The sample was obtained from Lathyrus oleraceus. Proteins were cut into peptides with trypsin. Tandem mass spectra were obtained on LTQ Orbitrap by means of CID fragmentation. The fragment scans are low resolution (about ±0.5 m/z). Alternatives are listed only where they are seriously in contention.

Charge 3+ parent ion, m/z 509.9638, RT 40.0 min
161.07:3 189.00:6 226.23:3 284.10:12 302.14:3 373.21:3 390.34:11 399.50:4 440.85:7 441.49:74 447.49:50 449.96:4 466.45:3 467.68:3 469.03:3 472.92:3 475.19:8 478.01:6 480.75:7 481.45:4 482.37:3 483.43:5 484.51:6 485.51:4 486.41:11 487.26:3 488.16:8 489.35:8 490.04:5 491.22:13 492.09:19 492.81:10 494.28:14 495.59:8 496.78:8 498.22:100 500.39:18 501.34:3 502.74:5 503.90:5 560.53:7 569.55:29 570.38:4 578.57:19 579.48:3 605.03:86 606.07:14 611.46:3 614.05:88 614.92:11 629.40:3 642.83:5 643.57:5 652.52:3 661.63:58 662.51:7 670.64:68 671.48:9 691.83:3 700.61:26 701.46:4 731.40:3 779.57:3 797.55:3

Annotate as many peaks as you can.
mz,ion
161.07,a2
189.00,b2
284.10,b3-H2O
302.14,b3
373.21,b4
390.34,y7-H2O 2+
447.49,y12 3+
500.39,y4
501.34,y4 iso1
578.57,y10 2+
605.03,y11-H2O 2+
614.05,y11 2+
629.40,y5
661.63,y12-H2O 2+
670.64,y12 2+
700.61,y6
701.46,y6 iso1
731.40,b7
797.55,y7

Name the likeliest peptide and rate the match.
1) STIAEKTPAEKKPK (99%)